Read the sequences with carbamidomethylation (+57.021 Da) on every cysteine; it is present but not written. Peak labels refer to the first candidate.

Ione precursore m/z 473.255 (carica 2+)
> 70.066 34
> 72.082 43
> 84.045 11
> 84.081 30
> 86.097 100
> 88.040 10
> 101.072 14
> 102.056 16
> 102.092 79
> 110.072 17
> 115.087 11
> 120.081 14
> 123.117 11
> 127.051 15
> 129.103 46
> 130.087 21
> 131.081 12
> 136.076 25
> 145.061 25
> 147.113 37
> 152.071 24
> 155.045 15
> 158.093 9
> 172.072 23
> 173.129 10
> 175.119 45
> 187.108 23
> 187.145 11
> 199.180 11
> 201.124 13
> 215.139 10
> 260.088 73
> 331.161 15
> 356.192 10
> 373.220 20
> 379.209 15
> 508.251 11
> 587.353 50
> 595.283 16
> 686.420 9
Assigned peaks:
- 70.066: immonium P
- 72.082: immonium V
- 86.097: immonium L/I
- 88.040: immonium D
- 127.051: b2-H2O
- 145.061: b2
- 158.093: y1-NH3
- 175.119: y1
- 187.145: IT-CO internal
- 215.139: IT internal
- 260.088: b3
- 356.192: y3-NH3
- 373.220: y3
- 587.353: y5
- 686.420: y6
Match: SGDVITPTR, probability 99%
PTMs: none
Molecular formula: C39H68N12O15
Calculated mass: 944.4927 Da
Share of listed intensity explained: 47%
Bonds covered: 5 of 8
From protein: Probable amino acid transporter skat-1 (skat-1, P34479)
Position in protein: 33-41
Taxon: Caenorhabditis elegans
Observed mass: 944.495 Da
Order not fixed by the main ion series: S1-G2, I5-T6, P7-T8

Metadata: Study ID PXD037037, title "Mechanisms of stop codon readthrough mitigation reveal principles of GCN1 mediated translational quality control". Species in the dataset: Caenorhabditis elegans and Homo sapiens. enzyme=trypsin. Tandem mass spectra were obtained on Q Exactive HF by means of HCD fragmentation.